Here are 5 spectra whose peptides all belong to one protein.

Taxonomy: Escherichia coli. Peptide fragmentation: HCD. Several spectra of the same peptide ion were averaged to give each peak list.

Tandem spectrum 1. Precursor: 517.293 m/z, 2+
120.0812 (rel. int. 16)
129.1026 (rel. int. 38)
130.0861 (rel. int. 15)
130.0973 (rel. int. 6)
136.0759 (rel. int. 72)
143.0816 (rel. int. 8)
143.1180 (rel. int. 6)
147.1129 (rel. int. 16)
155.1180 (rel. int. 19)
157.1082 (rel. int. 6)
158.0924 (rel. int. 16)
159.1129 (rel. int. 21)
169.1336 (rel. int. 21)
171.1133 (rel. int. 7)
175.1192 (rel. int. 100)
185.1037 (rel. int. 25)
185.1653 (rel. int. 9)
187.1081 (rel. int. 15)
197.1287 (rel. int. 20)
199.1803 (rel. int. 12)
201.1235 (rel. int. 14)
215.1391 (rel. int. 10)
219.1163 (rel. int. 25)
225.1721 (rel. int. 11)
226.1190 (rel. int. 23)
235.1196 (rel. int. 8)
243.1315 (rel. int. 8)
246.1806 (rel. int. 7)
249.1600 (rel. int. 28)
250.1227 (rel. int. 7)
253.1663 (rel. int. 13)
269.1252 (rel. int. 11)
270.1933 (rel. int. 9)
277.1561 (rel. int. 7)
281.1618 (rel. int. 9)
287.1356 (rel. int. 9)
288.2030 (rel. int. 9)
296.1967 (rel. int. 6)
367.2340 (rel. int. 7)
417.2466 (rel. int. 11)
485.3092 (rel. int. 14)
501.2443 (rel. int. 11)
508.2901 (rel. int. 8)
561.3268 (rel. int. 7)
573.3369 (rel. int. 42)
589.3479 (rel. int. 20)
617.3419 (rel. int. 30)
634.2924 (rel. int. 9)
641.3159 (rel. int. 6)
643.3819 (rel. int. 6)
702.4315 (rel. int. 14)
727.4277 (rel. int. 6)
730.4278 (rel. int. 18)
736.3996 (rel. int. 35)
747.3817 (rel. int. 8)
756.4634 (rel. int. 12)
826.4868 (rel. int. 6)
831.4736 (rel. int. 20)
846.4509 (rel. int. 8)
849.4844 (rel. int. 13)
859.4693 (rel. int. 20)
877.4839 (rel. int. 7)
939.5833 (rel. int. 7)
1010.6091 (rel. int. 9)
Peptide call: (+27.99)-RIYGVLER - very high
Marked peaks:
* 136.0759 = imm(Y)
* 157.1082 = a1
* 158.0924 = y1-NH3
* 175.1192 = y1
* 185.1037 = b1
* 215.1391 = int(LE-CO)
* 243.1315 = int(LE)
* 249.1600 = int(IY-CO)
* 270.1933 = a2
* 277.1561 = int(IY)
* 281.1618 = b2-NH3
* 287.1356 = y2-NH3
* 417.2466 = y3
* 501.2443 = b4-NH3
* 508.2901 = p-H2O 2+
* 573.3369 = y5
* 589.3479 = a5
* 617.3419 = b5
* 702.4315 = a6
* 730.4278 = b6
* 736.3996 = y6
* 831.4736 = y7-H2O
* 849.4844 = y7
* 859.4693 = b7

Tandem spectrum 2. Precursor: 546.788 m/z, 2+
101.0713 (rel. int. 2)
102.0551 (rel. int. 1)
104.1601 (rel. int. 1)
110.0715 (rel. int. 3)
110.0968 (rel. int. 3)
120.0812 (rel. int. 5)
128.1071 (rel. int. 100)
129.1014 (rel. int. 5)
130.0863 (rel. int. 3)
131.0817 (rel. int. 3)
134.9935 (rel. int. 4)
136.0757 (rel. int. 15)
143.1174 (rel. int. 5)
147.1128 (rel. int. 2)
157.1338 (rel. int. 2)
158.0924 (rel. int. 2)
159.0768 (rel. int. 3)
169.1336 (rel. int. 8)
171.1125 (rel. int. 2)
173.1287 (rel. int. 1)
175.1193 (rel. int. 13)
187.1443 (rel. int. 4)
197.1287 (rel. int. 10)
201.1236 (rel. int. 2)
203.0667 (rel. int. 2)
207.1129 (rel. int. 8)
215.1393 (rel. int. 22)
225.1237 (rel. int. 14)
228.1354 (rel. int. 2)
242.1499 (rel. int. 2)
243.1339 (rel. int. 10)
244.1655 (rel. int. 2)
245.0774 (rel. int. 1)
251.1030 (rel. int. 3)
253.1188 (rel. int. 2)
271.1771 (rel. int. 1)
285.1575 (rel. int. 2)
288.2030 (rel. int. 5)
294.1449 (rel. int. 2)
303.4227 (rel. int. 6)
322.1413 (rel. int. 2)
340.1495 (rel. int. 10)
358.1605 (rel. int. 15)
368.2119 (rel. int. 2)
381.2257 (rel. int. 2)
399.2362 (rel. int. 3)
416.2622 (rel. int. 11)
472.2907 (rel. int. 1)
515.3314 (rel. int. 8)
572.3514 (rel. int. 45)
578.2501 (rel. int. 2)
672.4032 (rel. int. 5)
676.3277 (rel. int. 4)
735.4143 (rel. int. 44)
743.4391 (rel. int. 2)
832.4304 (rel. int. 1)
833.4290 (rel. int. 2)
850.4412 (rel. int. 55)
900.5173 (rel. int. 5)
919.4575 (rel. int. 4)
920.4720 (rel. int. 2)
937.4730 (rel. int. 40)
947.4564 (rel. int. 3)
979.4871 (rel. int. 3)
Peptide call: (+42.01)-LSDYGVQLR - very high
Marked peaks:
* 101.0713 = imm(Q)
* 128.1071 = a1
* 136.0757 = imm(Y)
* 158.0924 = y1-NH3
* 175.1193 = y1
* 203.0667 = int(SD)
* 215.1393 = a2
* 225.1237 = b2-H2O
* 228.1354 = int(VQ)
* 242.1499 = int(QL)
* 243.1339 = b2
* 271.1771 = y2-NH3
* 285.1575 = int(GVQ)
* 288.2030 = y2
* 340.1495 = b3-H2O
* 358.1605 = b3
* 368.2119 = y6 2+
* 399.2362 = y3-NH3
* 416.2622 = y3
* 515.3314 = y4
* 572.3514 = y5
* 578.2501 = b5
* 735.4143 = y6
* 832.4304 = y7-H2O
* 850.4412 = y7
* 919.4575 = y8-H2O
* 920.4720 = y8-H2O M+1
* 937.4730 = y8

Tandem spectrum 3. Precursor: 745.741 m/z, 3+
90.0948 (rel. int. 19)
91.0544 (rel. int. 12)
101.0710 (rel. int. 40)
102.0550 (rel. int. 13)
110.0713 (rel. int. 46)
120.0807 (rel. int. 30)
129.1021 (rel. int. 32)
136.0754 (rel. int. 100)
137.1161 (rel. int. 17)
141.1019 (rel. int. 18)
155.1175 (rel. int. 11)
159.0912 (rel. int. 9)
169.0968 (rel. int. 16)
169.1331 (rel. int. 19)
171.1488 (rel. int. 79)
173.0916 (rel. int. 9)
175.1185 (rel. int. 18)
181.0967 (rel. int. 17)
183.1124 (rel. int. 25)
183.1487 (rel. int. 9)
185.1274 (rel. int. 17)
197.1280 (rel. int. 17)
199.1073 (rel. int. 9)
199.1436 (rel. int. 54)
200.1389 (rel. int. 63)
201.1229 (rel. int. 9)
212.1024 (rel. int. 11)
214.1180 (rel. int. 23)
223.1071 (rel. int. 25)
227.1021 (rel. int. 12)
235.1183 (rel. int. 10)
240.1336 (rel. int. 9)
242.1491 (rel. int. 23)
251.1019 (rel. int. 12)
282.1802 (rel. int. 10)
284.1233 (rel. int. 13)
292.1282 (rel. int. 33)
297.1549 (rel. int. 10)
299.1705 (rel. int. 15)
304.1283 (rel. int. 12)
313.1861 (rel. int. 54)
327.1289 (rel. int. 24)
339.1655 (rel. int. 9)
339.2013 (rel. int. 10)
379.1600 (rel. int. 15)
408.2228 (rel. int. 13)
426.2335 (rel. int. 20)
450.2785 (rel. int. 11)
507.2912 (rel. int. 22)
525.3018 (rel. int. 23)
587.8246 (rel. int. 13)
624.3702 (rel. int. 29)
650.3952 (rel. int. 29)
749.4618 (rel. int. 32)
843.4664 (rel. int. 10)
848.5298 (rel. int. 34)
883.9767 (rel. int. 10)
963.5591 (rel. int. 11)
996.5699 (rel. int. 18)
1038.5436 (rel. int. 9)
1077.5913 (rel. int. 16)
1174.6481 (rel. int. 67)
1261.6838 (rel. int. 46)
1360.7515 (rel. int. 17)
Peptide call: VVNIASYQVSPNDVVSIR(+10.01)EK(+8.01) - very high
Marked peaks:
* 101.0710 = imm(Q)
* 102.0550 = imm(E)
* 136.0754 = imm(Y)
* 137.1161 = y1-H2O
* 171.1488 = a2
* 199.1436 = b2
* 299.1705 = int(NIA)
* 313.1861 = b3
* 327.1289 = int(PND)
* 379.1600 = int(SYQ)
* 450.2785 = y3
* 587.8246 = y10 2+
* 650.3952 = y5
* 749.4618 = y6
* 848.5298 = y7
* 963.5591 = y8
* 1077.5913 = y9
* 1174.6481 = y10
* 1261.6838 = y11
* 1360.7515 = y12

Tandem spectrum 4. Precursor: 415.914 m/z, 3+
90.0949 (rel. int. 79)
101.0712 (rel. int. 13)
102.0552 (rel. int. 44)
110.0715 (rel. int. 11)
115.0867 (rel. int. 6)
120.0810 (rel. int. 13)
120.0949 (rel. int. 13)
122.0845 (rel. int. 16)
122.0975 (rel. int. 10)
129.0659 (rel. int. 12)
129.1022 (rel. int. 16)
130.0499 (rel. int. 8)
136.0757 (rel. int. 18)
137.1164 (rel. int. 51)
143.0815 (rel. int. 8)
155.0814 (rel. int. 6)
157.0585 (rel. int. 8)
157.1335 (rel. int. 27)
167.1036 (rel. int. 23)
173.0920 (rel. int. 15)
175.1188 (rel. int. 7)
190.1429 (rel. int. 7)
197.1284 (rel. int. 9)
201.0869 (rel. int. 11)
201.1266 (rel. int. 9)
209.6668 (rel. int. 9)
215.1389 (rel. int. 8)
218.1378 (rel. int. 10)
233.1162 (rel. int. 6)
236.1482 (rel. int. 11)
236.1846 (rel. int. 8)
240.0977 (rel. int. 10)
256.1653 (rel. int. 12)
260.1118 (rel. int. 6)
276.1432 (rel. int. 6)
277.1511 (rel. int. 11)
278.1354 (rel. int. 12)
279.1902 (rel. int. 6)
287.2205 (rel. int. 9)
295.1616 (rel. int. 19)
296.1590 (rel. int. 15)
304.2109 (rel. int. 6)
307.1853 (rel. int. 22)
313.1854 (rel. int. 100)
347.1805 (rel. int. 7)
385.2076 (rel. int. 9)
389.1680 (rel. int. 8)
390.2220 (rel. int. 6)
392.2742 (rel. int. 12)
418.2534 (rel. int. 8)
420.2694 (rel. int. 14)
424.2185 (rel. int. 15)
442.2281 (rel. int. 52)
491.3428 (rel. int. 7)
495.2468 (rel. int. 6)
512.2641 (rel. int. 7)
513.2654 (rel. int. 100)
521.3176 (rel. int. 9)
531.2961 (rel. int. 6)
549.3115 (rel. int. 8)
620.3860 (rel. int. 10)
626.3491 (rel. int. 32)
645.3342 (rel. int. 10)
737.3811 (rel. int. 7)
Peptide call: VK(+8.01)AALELAEQR(+10.01) - very high
Marked peaks:
* 101.0712 = imm(Q)
* 102.0552 = imm(E)
* 236.1846 = b2
* 256.1653 = int(AAL)
* 279.1902 = int(K(+8.01)AA)
* 296.1590 = y2-NH3
* 313.1854 = y2
* 385.2076 = int(AALE)
* 392.2742 = int(K(+8.01)AAL)
* 424.2185 = y3-H2O
* 442.2281 = y3
* 491.3428 = b5
* 495.2468 = y4-H2O
* 513.2654 = y4
* 620.3860 = b6
* 626.3491 = y5
* 737.3811 = y6-H2O

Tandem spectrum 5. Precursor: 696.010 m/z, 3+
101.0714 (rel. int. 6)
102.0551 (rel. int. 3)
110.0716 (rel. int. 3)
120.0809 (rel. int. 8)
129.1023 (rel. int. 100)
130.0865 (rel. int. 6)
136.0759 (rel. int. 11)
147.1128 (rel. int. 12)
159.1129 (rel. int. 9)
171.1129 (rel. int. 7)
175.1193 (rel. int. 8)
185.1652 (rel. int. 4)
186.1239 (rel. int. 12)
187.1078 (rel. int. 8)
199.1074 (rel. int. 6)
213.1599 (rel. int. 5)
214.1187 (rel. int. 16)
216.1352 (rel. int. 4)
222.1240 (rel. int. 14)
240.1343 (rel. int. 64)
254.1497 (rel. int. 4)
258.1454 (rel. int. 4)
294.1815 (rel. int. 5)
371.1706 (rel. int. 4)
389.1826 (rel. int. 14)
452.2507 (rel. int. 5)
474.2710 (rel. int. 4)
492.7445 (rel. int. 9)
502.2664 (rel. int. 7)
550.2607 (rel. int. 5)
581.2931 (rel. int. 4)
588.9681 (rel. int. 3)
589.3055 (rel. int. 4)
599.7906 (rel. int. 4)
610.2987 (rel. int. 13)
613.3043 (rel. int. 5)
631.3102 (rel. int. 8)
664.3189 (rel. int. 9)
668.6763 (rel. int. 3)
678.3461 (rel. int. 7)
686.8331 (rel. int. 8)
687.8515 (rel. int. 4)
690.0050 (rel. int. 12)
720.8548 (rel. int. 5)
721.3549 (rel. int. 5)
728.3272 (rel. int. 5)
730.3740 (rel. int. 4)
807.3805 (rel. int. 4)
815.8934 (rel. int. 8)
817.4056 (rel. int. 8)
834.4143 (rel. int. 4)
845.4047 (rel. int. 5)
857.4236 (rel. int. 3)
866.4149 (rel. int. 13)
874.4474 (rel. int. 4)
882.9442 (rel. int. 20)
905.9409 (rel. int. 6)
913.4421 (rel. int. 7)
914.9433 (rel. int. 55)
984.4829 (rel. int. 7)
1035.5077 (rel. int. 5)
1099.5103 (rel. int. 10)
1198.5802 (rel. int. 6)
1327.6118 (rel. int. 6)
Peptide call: EKPTW(+3.99)LEVDAGKM(+15.99)EGTFK - very high
Marked peaks:
* 102.0551 = a1
* 120.0809 = imm(F)
* 129.1023 = y1-H2O
* 130.0865 = y1-NH3
* 147.1128 = y1
* 171.1129 = int(PT-CO)
* 186.1239 = int(GK)
* 199.1074 = int(PT)
* 240.1343 = b2-H2O
* 258.1454 = b2
* 294.1815 = y2
* 371.1706 = int(PTW(+3.99)-H2O)
* 389.1826 = int(PTW(+3.99))
* 452.2507 = y4
* 492.7445 = y9 2+
* 502.2664 = int(PTW(+3.99)L)
* 550.2607 = y10 2+
* 581.2931 = y5
* 599.7906 = y11 2+
* 610.2987 = y16 3+
* 631.3102 = int(PTW(+3.99)LE)
* 664.3189 = y12 2+
* 690.0050 = p-H2O 3+
* 720.8548 = y13 2+
* 721.3549 = y13 2+ M+1
* 728.3272 = y6
* 730.3740 = int(PTW(+3.99)LEV)
* 807.3805 = y14-NH3 2+
* 815.8934 = y14 2+
* 834.4143 = y15-CH4SO 2+
* 866.4149 = y15 2+
* 882.9442 = y16-CH4SO 2+
* 905.9409 = y16-H2O 2+
* 913.4421 = y8
* 914.9433 = y16 2+
* 984.4829 = y9
* 1035.5077 = y10-CH4SO
* 1099.5103 = y10
* 1198.5802 = y11
* 1327.6118 = y12

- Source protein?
  Small ribosomal subunit protein uS4 (rpsD, P0A7V8).

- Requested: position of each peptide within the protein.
  LSDYGVQLR (48-56), RIYGVLER (63-70), VVNIASYQVSPNDVVSIREK (129-148), VKAALELAEQR (155-165), EKPTWLEVDAGKMEGTFK (166-183).

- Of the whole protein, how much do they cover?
  The coverage comes to 66 of 206 residues, or 32%.